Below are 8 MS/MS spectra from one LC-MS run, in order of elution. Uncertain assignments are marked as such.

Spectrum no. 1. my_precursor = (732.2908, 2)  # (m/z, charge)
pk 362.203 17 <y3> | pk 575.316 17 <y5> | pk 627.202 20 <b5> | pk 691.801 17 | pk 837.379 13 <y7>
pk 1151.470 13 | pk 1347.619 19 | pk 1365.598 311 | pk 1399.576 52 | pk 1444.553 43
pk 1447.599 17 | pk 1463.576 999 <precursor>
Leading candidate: SKS(+79.97)EDM(+15.99)DNVQSK [50%]; else S(+79.97)KSEDM(+15.99)DNVQSK [35%]

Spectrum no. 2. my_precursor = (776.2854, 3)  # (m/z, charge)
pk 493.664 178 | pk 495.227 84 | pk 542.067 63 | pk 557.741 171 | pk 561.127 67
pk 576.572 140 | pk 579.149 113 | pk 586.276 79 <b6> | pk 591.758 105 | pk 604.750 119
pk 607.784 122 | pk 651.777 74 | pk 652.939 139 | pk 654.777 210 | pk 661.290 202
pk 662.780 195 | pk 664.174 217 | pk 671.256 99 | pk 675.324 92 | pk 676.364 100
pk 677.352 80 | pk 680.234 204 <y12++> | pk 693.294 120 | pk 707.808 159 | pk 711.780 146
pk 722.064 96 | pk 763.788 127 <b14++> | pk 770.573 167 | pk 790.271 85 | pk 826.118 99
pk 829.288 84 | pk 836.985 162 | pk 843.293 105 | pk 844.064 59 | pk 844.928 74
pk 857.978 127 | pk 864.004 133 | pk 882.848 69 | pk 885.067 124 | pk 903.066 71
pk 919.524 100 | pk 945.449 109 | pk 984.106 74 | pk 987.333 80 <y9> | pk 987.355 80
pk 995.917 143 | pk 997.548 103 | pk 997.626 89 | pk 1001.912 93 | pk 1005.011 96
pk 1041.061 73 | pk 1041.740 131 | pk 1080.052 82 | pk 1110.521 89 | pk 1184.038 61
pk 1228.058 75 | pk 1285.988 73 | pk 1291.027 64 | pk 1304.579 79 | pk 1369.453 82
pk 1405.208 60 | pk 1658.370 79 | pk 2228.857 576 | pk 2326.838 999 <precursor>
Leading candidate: KGDVEGS(+79.97)QSQDEGEGS(+79.97)GESER [20%]; else KGDVEGSQS(+79.97)QDEGEGS(+79.97)GESER [15%]; else KGDVEGS(+79.97)QSQDEGEGSGES(+79.97)ER [10%]; else KGDVEGSQS(+79.97)QDEGEGSGES(+79.97)ER [10%]

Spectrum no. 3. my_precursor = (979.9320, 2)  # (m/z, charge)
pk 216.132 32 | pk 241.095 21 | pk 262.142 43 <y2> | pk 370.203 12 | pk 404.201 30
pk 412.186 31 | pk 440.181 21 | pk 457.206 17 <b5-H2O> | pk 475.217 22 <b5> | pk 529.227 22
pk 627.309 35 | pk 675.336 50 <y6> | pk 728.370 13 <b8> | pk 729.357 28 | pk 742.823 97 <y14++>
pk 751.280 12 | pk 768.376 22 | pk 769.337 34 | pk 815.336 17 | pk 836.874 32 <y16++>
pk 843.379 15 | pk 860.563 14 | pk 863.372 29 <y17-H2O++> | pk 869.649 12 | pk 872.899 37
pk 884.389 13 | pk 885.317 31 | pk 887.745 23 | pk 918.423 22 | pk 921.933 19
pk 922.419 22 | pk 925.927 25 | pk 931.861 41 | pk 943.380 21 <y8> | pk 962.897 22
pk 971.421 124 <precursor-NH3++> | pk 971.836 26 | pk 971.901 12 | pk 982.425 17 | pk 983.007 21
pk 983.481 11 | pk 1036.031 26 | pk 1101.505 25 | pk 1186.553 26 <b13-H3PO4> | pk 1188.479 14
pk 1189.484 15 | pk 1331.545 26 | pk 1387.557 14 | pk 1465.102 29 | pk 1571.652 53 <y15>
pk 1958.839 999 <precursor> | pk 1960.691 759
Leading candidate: TNATSPGVNSSTS(+79.97)PQSTDK [70%]; else TNATSPGVNSST(+79.97)SPQSTDK [15%]

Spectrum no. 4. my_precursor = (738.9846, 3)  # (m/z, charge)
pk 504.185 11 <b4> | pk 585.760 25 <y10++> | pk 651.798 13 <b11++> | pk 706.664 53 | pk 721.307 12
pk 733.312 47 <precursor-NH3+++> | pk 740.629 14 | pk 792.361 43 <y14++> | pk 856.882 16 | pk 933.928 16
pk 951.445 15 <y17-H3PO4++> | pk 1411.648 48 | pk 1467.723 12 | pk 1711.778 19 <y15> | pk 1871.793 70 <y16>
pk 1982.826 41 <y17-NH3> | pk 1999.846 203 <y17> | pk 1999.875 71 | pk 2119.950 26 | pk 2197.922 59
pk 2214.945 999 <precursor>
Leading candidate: SQQC(+57.02)QGNELTRPSASS(+79.97)QEK [30%]; else SQQC(+57.02)QGNELTRPSAS(+79.97)SQEK [30%]; else SQQC(+57.02)QGNELTRPS(+79.97)ASSQEK [25%]

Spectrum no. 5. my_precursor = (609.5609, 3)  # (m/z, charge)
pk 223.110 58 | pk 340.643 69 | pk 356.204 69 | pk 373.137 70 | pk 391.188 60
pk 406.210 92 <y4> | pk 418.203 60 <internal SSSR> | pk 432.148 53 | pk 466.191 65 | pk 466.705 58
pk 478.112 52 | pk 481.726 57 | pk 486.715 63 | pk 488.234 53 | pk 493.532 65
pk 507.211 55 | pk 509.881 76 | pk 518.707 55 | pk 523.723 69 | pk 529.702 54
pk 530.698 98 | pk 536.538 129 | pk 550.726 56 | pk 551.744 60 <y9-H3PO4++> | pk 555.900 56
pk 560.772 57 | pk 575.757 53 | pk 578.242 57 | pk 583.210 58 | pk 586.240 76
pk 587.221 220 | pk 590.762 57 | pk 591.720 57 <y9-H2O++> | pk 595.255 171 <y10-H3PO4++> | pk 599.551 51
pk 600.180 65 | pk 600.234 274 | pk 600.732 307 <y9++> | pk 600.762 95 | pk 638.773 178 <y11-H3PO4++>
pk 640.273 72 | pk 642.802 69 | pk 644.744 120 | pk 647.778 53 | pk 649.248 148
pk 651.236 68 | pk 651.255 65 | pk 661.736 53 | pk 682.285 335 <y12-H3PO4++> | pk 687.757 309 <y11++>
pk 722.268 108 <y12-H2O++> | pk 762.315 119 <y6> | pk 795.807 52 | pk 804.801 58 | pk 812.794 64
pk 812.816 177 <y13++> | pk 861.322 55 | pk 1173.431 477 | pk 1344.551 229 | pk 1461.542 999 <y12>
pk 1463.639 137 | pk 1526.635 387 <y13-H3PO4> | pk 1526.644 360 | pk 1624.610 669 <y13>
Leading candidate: DSYSSSRS(+79.97)DLY(+79.97)SSGR [85%]; else DSYSSS(+79.97)RSDLY(+79.97)SSGR [5%]

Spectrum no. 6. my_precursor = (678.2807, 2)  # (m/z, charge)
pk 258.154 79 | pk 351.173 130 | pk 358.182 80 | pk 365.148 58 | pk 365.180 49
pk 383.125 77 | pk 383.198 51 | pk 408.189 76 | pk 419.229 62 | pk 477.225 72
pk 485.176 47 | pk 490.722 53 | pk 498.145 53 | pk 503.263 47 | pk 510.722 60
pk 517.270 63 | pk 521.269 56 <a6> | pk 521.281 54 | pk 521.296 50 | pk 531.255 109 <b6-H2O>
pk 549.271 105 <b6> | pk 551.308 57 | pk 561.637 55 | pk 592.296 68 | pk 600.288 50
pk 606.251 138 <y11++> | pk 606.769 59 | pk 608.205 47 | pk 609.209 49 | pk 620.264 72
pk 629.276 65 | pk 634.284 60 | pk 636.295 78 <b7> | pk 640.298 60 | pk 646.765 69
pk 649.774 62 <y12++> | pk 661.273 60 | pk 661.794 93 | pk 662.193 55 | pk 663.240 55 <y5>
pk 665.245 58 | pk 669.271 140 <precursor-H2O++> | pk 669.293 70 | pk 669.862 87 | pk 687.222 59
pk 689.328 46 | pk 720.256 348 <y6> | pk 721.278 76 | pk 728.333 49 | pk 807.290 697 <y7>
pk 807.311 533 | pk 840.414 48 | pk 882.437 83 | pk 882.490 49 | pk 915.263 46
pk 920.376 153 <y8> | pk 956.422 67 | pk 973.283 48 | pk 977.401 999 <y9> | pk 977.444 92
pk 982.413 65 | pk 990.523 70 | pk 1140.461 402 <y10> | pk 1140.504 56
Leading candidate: GSAYGLSGADSY(+79.97)K [99%]

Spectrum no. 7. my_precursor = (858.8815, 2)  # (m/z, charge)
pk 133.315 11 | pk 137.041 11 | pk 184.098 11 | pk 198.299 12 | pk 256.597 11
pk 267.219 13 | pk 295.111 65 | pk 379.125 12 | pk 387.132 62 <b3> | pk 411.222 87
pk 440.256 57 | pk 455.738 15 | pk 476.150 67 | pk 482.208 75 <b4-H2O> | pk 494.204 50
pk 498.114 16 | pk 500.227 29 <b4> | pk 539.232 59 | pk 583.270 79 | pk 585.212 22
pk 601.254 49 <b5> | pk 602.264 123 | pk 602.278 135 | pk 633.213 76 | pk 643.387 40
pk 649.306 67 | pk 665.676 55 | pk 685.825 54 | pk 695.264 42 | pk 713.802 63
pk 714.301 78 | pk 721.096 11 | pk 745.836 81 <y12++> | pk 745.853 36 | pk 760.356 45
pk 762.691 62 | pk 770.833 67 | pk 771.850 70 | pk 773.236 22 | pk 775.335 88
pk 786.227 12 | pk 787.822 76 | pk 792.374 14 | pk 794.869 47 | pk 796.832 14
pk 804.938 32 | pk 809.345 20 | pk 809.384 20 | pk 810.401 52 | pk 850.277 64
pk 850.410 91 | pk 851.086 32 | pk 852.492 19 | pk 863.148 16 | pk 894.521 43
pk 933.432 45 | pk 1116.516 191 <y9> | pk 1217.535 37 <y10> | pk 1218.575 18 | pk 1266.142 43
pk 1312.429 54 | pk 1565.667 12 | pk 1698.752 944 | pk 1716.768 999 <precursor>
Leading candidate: EPC(+57.02)ITPSGITY(+79.97)DRK [80%]

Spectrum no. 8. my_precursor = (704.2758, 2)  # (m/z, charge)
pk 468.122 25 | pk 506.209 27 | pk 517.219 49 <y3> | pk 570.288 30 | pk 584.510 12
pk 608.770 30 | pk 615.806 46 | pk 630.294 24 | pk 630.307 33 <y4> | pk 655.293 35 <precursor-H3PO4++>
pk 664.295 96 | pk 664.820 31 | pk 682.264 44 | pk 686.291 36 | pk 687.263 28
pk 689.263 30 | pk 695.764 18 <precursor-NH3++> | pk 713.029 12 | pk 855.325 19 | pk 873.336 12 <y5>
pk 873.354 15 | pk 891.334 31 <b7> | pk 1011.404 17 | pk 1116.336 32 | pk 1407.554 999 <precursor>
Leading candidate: (-17.03)-QQASHY(+79.97)LY(+79.97)VR [85%]

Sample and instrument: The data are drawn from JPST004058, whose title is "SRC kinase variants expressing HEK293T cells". Sample from Homo sapiens. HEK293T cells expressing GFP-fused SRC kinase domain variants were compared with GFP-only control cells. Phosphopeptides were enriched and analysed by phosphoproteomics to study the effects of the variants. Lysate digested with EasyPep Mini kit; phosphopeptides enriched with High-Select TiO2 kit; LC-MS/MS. Conditions of this sample: strain: HEK293T; material: cell lysate; extract: TiO2 phosphopeptide enrichment. The peptides result from digestion with trypsin.